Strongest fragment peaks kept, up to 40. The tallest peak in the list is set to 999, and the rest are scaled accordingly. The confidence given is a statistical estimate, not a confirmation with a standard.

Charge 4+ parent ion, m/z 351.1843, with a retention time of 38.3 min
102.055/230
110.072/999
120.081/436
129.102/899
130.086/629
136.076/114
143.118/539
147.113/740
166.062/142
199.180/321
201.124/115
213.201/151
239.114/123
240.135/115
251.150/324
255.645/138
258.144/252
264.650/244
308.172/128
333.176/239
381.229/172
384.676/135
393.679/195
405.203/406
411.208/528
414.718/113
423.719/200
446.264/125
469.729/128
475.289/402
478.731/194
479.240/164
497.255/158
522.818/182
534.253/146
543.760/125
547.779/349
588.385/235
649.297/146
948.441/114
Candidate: GLHTFERDLGEK
Posterior probability: 0.99
Modifications: none | Mass error: +2.3 ppm | Matched intensity: 66% | Bonds covered: 7 of 11 | Measured neutral mass: 1400.708 Da
Fragment matches: 147.113: y1 | 333.176: y3 | 446.264: y4 | 423.719: y7^2 | 497.255: y8^2 | 547.779: y9^2 | 411.208: y10^3 | 308.172: b3 | 478.731: b8^2 | 129.102: y1-H2O | 130.086: y1-NH3 | 258.144: y2-H2O | 414.718: y7-H2O^2 | 469.729: b8-H2O^2 | 143.118: a2 | 239.114: internal HT | 251.150: internal LH | 102.055: E immonium | 110.072: H immonium | 120.081: F immonium

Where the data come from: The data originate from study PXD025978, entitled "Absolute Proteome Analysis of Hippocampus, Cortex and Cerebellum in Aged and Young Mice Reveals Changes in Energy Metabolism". Species of origin: Mus musculus. Digestion protease: trypsin. Instrument and fragmentation method: Q Exactive HF, HCD.